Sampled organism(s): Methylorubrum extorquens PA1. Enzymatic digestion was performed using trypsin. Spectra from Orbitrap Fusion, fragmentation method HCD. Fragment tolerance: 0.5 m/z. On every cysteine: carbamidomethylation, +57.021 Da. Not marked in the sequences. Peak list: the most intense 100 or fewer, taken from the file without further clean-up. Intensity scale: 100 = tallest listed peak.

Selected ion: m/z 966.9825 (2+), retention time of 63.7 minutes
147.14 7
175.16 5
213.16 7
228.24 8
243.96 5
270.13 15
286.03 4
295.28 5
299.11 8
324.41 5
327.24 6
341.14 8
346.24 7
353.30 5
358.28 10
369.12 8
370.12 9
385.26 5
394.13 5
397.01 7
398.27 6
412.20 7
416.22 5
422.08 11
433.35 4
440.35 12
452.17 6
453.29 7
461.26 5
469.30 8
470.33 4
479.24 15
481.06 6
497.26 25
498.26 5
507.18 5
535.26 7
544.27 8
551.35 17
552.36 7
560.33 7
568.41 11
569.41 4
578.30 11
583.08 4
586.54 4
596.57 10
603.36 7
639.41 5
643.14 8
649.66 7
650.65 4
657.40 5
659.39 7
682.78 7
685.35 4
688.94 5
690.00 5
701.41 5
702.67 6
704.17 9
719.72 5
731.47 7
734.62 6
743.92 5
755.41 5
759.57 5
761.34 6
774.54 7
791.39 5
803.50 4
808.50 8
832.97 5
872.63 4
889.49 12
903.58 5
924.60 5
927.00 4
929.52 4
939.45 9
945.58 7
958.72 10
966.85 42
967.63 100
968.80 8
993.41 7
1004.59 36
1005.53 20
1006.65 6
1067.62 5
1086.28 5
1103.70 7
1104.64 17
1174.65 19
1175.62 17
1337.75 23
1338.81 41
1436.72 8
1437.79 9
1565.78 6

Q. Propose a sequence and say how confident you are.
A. VGPDGAVYAVTEDDGQIVK - confident, 99%

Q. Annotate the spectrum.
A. 147.14 is y1, 228.24 is y2-H2O, 369.12 is b4, 398.27 is a5, 479.24 is b6-H2O, 497.26 is b6, 498.26 is b6 isotope, 544.27 is y5, 568.41 is a7, 578.30 is b7-H2O, 659.39 is y6, 731.47 is a8, 759.57 is b8, 774.54 is y7, 903.58 is y8, 929.52 is b10, 1004.59 is y9, 1005.53 is y9 isotope, 1103.70 is y10, 1174.65 is y11, 1175.62 is y11 isotope, 1337.75 is y12, 1436.72 is y13

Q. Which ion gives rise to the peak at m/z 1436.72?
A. Peak m/z 1436.72 -> y13: the last 13 residues (VYAVTEDDGQIVK), charge 1+.

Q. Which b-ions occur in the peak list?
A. b4, b6, b8 and b10.